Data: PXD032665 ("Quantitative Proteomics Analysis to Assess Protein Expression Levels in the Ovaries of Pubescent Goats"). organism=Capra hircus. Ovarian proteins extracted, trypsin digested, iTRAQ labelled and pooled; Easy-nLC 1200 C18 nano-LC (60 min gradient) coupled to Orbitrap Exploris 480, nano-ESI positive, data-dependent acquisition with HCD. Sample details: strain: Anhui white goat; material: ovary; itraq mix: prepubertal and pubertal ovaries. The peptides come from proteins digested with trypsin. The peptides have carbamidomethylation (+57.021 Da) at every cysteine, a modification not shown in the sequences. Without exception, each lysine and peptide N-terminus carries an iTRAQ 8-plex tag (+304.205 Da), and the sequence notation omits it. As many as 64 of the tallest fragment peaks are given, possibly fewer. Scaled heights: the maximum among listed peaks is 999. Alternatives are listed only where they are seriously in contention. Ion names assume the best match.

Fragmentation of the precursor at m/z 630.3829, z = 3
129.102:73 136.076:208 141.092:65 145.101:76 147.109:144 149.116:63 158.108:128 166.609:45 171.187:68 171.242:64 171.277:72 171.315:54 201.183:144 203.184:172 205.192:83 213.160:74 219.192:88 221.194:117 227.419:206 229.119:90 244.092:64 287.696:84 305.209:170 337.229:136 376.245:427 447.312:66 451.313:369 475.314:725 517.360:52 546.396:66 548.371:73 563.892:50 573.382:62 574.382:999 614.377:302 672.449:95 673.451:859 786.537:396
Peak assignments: y1 451.313; y2 614.377; b1 376.245; b2 475.314; b3 574.382; b4 673.451; b5 786.537; a2 447.312; a3 546.396; int(VL) 213.160; int(VE) 229.119; int(EN) 244.092; Imm-Y 136.076; tag ion 305.209
Best candidate: AVVVLVENFYK
Reliability: firm, 99%
Runners-up: nothing close
Formula: C76[13C]14H145N19[15N]2O22
Theoretical neutral mass: 1888.1283 Da
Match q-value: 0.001